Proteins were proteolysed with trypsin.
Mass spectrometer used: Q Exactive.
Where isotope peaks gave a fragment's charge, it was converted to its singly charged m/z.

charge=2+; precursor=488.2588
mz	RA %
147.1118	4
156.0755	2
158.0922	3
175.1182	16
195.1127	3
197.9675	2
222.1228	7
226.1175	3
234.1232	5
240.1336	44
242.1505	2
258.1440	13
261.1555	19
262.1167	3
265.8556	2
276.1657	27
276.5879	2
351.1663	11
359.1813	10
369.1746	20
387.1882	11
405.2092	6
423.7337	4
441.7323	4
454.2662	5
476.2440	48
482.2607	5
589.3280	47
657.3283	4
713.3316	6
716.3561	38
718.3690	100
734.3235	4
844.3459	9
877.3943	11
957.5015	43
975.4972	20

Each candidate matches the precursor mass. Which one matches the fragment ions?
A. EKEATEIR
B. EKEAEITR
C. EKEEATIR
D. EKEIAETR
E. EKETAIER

D. Matched b and y ions per candidate: 6 for A, 7 for B, 6 for C, 9 for D and 6 for E.

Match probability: 0.99
Assigned peaks: 158.09 (y1-NH3+); 175.12 (y1+); 240.13 (b2-H2O+); 258.14 (b2+); 276.17 (y2+); 369.17 (b3-H2O+); 387.19 (b3+); 405.21 (y3+); 423.73 (y7++); 476.24 (y4+); 482.26 (b4-H2O+); 589.33 (y5+); 718.37 (y6+)